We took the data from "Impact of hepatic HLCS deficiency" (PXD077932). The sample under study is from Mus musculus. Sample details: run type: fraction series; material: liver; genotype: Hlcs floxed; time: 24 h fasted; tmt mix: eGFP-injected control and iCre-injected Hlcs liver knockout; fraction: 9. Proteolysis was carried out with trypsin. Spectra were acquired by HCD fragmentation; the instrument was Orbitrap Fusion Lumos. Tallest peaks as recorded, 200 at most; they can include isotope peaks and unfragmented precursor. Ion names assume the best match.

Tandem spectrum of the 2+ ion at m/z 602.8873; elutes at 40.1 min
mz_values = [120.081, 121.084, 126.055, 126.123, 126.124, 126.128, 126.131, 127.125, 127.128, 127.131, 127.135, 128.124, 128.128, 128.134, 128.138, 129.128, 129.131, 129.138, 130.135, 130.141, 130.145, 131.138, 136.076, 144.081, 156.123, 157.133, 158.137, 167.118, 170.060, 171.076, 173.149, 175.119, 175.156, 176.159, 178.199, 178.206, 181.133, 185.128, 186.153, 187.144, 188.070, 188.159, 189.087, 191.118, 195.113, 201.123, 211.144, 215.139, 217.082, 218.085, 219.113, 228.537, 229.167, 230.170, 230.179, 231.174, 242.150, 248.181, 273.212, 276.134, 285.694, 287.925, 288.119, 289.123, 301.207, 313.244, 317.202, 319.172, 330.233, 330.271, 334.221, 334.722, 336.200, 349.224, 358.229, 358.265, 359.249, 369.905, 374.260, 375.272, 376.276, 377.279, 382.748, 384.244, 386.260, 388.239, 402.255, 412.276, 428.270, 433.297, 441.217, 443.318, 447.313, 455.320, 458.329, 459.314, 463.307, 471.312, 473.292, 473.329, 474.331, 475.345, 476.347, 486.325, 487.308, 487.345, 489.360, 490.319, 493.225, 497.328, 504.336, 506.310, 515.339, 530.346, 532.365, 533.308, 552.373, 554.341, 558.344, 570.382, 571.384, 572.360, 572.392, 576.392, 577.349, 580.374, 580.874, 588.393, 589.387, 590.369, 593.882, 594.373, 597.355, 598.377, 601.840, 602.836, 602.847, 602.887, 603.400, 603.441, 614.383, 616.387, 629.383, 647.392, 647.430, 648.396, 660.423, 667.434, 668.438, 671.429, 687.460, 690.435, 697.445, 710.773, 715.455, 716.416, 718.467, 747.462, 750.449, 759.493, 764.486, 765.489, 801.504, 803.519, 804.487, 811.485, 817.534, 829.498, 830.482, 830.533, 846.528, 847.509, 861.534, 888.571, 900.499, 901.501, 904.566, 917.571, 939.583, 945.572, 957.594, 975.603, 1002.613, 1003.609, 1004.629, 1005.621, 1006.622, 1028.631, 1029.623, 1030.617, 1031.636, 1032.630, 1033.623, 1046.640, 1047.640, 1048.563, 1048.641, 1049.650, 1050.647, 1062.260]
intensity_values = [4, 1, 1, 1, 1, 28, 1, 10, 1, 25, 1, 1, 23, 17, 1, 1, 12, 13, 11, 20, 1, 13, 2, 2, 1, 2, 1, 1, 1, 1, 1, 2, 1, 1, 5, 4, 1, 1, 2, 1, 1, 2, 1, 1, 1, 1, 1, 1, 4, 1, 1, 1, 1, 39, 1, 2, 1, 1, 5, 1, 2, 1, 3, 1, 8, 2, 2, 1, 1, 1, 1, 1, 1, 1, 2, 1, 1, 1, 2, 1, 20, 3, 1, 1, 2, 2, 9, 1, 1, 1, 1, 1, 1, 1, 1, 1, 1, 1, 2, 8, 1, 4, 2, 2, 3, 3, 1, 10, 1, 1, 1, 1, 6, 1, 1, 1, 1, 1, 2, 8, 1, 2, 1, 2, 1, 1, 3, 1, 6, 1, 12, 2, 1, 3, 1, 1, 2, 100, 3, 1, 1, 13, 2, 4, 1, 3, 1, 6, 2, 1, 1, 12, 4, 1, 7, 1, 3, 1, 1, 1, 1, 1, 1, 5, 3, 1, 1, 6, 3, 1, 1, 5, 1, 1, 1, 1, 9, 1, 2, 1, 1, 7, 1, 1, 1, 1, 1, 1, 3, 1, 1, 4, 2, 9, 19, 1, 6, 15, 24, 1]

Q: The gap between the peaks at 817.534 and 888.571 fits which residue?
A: A difference of 71.037 is observed; it matches alanine (A), residue mass 71.037.

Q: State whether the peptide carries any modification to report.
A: Yes. Modification entry: a TMT 6/10/11-plex tag on the N-terminus and a TMT 6/10/11-plex tag on K8.

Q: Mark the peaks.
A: y1 (376.276); y2 (489.360); y3 (576.392); y4 (647.430); y5 (718.467); y6 (817.534); y7 (888.571); b1 (317.202); b2 (388.239); b3 (487.308); b4 (558.344); b5 (629.383); b6 (716.416); b7 (829.498); y1-H2O (358.265); y1-NH3 (359.249); b7-H2O (811.485); a3 (459.314); a4 (530.346); a7 (801.504); parent-H2O^2+ (593.882); parent-NH3^2+ (594.373); parent^2+ (602.887); tag ion (230.170); tag reporter (126.123); tag reporter (126.124); tag reporter (126.128); tag reporter (126.131); tag reporter (127.125); tag reporter (127.128); tag reporter (127.131); tag reporter (127.135); tag reporter (128.124); tag reporter (128.128); tag reporter (128.134); tag reporter (128.138); tag reporter (129.128); tag reporter (129.131); tag reporter (129.138); tag reporter (130.135); tag reporter (130.141); tag reporter (130.145); tag reporter (131.138); tag ion iso1 (231.174); y1 iso1 (377.279)

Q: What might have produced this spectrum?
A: (+229.16)-SAVAASLK(+229.16)
Match probability: 95%
Probable co-eluting peptide: (+229.16)-ATLTVNK(+229.16) (2+, m/z 602.89): b2 (402.255); y2 (490.319); b3 (515.339); y3 (589.387); b4 (616.387); y4 (690.435); b5 (715.455); y5 (803.519); y6 (904.566)